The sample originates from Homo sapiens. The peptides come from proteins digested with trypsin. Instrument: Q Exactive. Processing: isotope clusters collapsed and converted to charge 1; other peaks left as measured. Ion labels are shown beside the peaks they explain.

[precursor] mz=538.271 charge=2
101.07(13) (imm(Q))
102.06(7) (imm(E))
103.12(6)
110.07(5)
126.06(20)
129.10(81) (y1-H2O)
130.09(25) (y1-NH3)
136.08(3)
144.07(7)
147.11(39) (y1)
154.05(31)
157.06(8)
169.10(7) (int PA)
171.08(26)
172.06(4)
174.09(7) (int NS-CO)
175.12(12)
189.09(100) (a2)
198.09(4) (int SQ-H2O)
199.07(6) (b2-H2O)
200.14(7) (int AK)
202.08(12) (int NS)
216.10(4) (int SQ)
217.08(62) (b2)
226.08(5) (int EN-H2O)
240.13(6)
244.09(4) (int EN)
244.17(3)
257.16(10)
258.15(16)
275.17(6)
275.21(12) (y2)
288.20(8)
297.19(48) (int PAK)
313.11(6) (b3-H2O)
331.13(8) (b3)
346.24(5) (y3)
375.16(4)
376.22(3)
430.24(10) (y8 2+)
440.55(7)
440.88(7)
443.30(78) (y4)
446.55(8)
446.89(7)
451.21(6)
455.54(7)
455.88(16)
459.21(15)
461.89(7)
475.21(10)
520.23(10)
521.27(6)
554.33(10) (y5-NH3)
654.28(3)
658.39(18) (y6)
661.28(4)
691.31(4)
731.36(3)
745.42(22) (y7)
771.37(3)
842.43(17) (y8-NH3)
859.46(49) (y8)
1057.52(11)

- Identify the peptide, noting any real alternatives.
  SENSSQPAKK (0.99)